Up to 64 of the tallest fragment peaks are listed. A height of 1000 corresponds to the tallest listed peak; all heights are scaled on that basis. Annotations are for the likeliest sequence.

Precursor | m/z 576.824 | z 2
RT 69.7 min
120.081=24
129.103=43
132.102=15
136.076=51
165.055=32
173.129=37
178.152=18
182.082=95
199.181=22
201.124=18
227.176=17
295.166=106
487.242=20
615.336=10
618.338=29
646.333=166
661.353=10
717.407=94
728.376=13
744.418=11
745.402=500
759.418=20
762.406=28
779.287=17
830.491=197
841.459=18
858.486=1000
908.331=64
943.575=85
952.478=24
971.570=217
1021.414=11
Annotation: 182.082 [y1] | 295.166 [y2] | 646.333 [b5] | 745.402 [b6] | 858.486 [b7] | 971.570 [b8] | 728.376 [b6-NH3] | 841.459 [b7-NH3] | 618.338 [a5] | 717.407 [a6] | 830.491 [a7] | 943.575 [a8] | 199.181 [int. II-CO] | 227.176 [int. II] | 120.081 [F immonium] | 136.076 [Y immonium]
Proposed peptide: IRDNFVIIY
Certainty: 50%
Alternative assignments: FRNVEVLIY, probability 50%
Different peptides fit this precursor.
Neutral mass: 1151.633 Da

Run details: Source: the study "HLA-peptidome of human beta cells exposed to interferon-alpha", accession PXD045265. Sample from Homo sapiens. Immunopeptidomics of the human ECN90 beta-cell line, resting or exposed to interferon-alpha, to see how the cytokine changes the HLA class I peptide repertoire. Only interferon-alpha-treated runs are present in this subset, with biological replicates split into odd and even HPLC fractions. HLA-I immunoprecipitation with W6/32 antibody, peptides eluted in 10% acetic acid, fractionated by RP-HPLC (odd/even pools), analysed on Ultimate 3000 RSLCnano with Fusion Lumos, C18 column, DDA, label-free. Undigested sample; no protease applied.